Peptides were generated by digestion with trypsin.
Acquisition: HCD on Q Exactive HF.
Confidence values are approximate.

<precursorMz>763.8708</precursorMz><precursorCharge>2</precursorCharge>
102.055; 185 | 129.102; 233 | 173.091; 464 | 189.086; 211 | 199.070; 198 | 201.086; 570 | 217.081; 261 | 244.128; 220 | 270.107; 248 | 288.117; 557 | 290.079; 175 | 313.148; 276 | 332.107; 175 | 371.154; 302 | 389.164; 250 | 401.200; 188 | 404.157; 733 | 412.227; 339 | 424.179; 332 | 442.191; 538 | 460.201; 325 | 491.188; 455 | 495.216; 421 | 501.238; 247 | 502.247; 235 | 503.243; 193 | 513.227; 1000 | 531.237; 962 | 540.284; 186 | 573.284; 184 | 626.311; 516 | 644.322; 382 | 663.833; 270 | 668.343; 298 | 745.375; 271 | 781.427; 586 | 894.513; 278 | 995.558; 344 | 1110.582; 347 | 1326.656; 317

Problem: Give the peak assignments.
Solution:
mz,ion
412.227,y3 +HQK
540.284,y4 +Q
668.343,y5 +Q
781.427,y6 +L
894.513,y7 +L
995.558,y8 +T
1110.582,y9 +D
1326.656,y11 +SE
663.833,y11 2+
201.086,b2 +AE
288.117,b3 +S
129.102,y1-H2O
270.107,b3-H2O
173.091,a2
332.107,internal SED
102.055,imm. E

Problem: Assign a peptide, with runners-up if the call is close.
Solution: AESEDTLLQQHQK
Posterior probability: 99%
Not ruled out: none found

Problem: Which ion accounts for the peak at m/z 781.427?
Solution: The peak at m/z 781.427 comes from y6, that is, the last 6 residues (LQQHQK), charge 1+.

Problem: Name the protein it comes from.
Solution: MICOS complex subunit MIC60 (LOC116307369, A0A6P8J1K4, Actinia tenebrosa), residues 432 to 444.

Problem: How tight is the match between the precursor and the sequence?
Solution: theoretical_mz=763.8759; error=-6.7 ppm.